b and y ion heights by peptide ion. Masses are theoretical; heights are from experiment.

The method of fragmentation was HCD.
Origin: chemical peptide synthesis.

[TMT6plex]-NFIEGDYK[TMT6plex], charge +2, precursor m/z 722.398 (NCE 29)
(344.213 310) <b1>
(376.276 180) <y1>
(491.282 360) <b2>
(539.339 999) <y2>
(604.366 420) <b3>
(711.387 430) <y4>
(733.408 390) <b4>
(840.430 320) <y5>
(905.457 659) <b6>
(953.514 210) <y6>
(1068.520 130) <b7>
(1100.583 240) <y7>

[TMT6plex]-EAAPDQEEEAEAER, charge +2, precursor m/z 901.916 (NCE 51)
(175.119 599) <y1>
(304.162 50) <y2>
(359.213 999) <b1>
(375.199 150) <y3>
(430.250 609) <b2>
(501.287 589) <b3>
(504.241 30) <y4>
(575.278 100) <y5>
(704.321 40) <y6>
(713.367 230) <b5>
(833.364 20) <y7>
(841.425 50) <b6>
(962.406 10) <y8>
(970.468 20) <b7>
(1090.465 20) <y9>

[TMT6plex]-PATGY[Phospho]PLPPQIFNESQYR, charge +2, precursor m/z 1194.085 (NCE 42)
(175.119 519) <y1>
(327.223 90) <b1>
(338.182 160) <y2>
(398.260 999) <b2>
(466.241 130) <y3>
(499.308 519) <b3>
(553.273 599) <y4>
(556.329 999) <b4>
(682.315 120) <y5>
(796.358 210) <y6>
(799.359 739) <b5>
(896.412 150) <b6>
(943.427 250) <y7>
(1009.496 470) <b7>
(1056.511 160) <y8>
(1281.622 270) <y10>
(1378.675 749) <y11>
(1588.812 430) <y13>

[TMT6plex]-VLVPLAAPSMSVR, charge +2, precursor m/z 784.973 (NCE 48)
(175.119 250) <y1>
(274.187 50) <y2>
(329.239 999) <b1>
(361.219 30) <y3>
(442.323 619) <b2>
(492.260 20) <y4>
(541.391 280) <b3>
(579.292 20) <y5>
(676.345 60) <y6>
(747.382 30) <y7>
(751.528 50) <b5>
(818.419 30) <y8>
(822.565 20) <b6>
(893.602 10) <b7>
(931.503 20) <y9>
(1028.556 120) <y10>
(1127.624 20) <y11>
(1240.708 20) <y12>

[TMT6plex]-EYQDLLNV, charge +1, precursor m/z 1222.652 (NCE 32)
(232.129 10) <y2>
(359.213 220) <b1>
(522.276 150) <b2>
(650.335 150) <b3>
(765.362 999) <b4>
(878.446 490) <b5>
(991.530 280) <b6>
(1105.573 140) <b7>

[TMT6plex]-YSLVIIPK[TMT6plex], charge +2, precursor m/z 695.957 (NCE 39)
(376.276 160) <y1>
(393.234 150) <b1>
(473.328 999) <y2>
(480.266 220) <b2>
(586.413 160) <y3>
(593.350 270) <b3>
(692.418 360) <b4>
(699.497 100) <y4>
(798.565 60) <y5>
(805.502 290) <b5>
(911.649 10) <y6>
(918.586 160) <b6>
(998.681 20) <y7>

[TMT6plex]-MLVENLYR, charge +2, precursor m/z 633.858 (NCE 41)
(175.119 999) <y1>
(338.182 170) <y2>
(361.211 769) <b1>
(451.266 120) <y3>
(474.295 899) <b2>
(565.309 440) <y4>
(573.363 709) <b3>
(694.352 170) <y5>
(702.406 929) <b4>
(793.420 180) <y6>
(816.449 969) <b5>
(906.504 270) <y7>
(929.533 120) <b6>

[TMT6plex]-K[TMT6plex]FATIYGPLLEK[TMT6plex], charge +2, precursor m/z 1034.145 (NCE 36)
(376.276 999) <y1>
(505.318 460) <y2>
(587.428 739) <b1>
(591.868 90) <b6^2>
(618.402 350) <y3>
(620.379 270) <b7^2>
(668.905 60) <b8^2>
(725.447 240) <b9^2>
(731.486 60) <y4>
(734.497 370) <b2>
(781.989 60) <b10^2>
(805.534 390) <b3>
(828.539 470) <y5>
(846.510 70) <b11^2>
(885.561 759) <y6>
(906.581 639) <b4>
(1019.665 709) <b5>
(1048.624 679) <y7>
(1161.708 190) <y8>
(1182.729 559) <b6>
(1239.750 470) <b7>
(1262.756 210) <y9>
(1333.793 210) <y10>
(1336.803 30) <b8>
(1449.887 160) <b9>
(1480.861 200) <y11>
(1562.971 100) <b10>
(1692.014 120) <b11>

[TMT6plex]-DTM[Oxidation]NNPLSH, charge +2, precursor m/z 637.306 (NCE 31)
(156.077 869) <y1>
(243.109 799) <y2>
(345.197 70) <b1>
(356.193 30) <y3>
(446.245 60) <b2>
(453.246 280) <y4>
(567.289 50) <y5>
(593.280 110) <b3>
(707.323 130) <b4>
(821.366 999) <b5>
(918.419 80) <b6>
(929.415 40) <y8>
(1031.503 490) <b7>
(1118.535 470) <b8>

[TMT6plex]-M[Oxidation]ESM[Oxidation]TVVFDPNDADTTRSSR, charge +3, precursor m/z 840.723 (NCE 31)
(175.119 20) <y1>
(354.193 150) <y6^2>
(377.206 10) <b1>
(447.225 180) <y8^2>
(504.739 10) <y9^2>
(610.287 999) <y11^2>
(707.379 10) <y6>
(741.334 10) <y13^2>
(940.432 20) <b6>
(1039.500 20) <b7>
(1219.566 30) <y11>
(1301.595 80) <b9>

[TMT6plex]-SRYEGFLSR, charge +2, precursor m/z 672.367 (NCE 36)
(175.119 999) <y1>
(262.151 120) <y2>
(317.202 70) <b1>
(383.208 50) <b4^2>
(411.719 50) <b5^2>
(473.303 120) <b2>
(485.253 90) <b6^2>
(514.270 30) <y8^2>
(541.795 130) <b7^2>
(579.325 350) <y5>
(585.311 220) <b8^2>
(636.367 110) <b3>
(708.367 70) <y6>
(765.409 180) <b4>
(822.431 40) <b5>
(871.431 220) <y7>
(969.499 120) <b6>
(1082.583 110) <b7>
(1169.615 410) <b8>

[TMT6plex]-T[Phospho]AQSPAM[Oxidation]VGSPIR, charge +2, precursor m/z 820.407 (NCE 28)
(175.119 599) <y1>
(385.256 430) <y3>
(411.184 999) <b1>
(482.221 150) <b2>
(529.309 340) <y5>
(610.280 559) <b3>
(628.378 190) <y6>
(697.312 180) <b4>
(775.413 170) <y7>
(943.503 609) <y9>
(1030.535 440) <y10>
(1111.506 120) <b8>
(1158.594 220) <y11>
(1229.631 619) <y12>
(1465.696 100) <b12>

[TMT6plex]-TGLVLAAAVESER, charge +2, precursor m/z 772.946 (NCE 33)
(175.119 999) <y1>
(304.162 60) <y2>
(331.218 569) <b1>
(388.239 340) <b2>
(391.194 779) <y3>
(501.323 889) <b3>
(520.236 90) <y4>
(600.392 889) <b4>
(619.305 100) <y5>
(690.342 170) <y6>
(713.476 579) <b5>
(761.379 370) <y7>
(784.513 480) <b6>
(832.416 470) <y8>
(855.550 360) <b7>
(926.587 390) <b8>
(945.500 529) <y9>
(1025.656 210) <b9>
(1044.568 380) <y10>
(1154.698 210) <b10>
(1157.652 60) <y11>
(1214.674 310) <y12>
(1241.730 40) <b11>
(1370.773 90) <b12>

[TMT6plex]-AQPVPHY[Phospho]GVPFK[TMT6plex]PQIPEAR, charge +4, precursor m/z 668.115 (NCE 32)
(175.119 50) <y1>
(246.156 210) <y2>
(301.207 10) <b1>
(429.266 260) <b2>
(430.253 150) <b6^2>
(472.251 60) <y4>
(526.319 40) <b3>
(551.768 150) <b7^2>
(580.279 160) <b8^2>
(584.356 30) <y8^2>
(620.671 90) <b12^3>
(625.387 599) <b4>
(629.813 230) <b9^2>
(650.006 100) <y14^3>
(682.357 999) <y15^3>
(695.708 20) <b14^3>
(706.417 559) <y10^2>
(733.402 40) <b15^3>
(747.731 20) <y17^3>
(755.951 10) <y11^2>
(784.462 160) <y12^2>
(808.768 100) <b17^3>
(810.447 110) <y7>
(832.447 20) <b18^3>
(905.976 180) <y13^2>
(930.502 20) <b12^2>
(1023.032 100) <y15^2>
(1167.705 20) <y8>